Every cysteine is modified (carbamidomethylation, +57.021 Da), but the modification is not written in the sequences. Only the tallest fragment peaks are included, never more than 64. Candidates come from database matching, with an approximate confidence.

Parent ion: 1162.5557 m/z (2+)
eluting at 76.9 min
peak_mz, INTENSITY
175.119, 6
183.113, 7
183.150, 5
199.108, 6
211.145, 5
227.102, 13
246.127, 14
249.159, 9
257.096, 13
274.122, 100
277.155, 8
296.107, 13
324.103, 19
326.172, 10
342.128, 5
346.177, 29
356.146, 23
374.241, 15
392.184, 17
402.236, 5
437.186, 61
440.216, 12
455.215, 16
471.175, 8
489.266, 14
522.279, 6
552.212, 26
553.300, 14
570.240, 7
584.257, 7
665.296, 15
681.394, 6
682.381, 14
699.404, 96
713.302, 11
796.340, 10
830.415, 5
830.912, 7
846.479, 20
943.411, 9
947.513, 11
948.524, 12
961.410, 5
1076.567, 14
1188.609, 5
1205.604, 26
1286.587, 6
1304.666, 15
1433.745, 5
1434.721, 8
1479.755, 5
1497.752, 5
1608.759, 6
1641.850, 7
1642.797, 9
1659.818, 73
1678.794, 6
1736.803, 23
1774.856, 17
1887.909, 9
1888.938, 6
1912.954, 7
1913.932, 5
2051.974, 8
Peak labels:
m/z 183.150: internal-PI-CO
m/z 199.108: internal-PE-CO
m/z 211.145: internal-PI
m/z 227.102: internal-PE
m/z 246.127: a(2)+
m/z 249.159: internal-YL-CO
m/z 274.122: b(2)+
m/z 277.155: internal-YL
m/z 296.107: internal-CY-CO
m/z 324.103: internal-CY
m/z 326.172: internal-LDP
m/z 342.128: internal-DPE
m/z 346.177: internal-TFP
m/z 356.146: internal-PEE
m/z 374.241: y(3)+
m/z 392.184: internal-YLD
m/z 437.186: b(3)+
m/z 440.216: internal-PIDN
m/z 455.215: internal-LDPE
m/z 471.175: internal-DPEE
m/z 489.266: y(4)+
m/z 552.212: internal-CYLD
m/z 553.300: internal-PIDNL
m/z 584.257: internal-PEEVE
m/z 665.296: b(5)+
m/z 681.394: y(6)-H2O+
m/z 682.381: y(6)-NH3+
m/z 699.404: y(6)+
m/z 713.302: internal-PEEVEE
m/z 830.415: y(14)++
m/z 830.912: y(14)++ M+1
m/z 846.479: y(7)+
m/z 947.513: y(8)+
m/z 948.524: y(8)+ M+1
m/z 1076.567: y(9)+
m/z 1205.604: y(10)+
m/z 1304.666: y(11)+
m/z 1433.745: y(12)+
m/z 1642.797: y(14)-NH3+
m/z 1659.818: y(14)+
m/z 1774.856: y(15)+
m/z 1887.909: y(16)+
First choice: LCYLDPEEVEETFPIDNLK
How sure: confident
Formula: C104H158N22O36S
Calculated monoisotopic mass: 2323.0930 Da
Error: +1.7 ppm
Intensity explained: 83%
Cleavages seen: 13 of 18
Observed mass: 2323.097 Da

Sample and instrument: Digestion: trypsin. Fragmentation was carried out by HCD.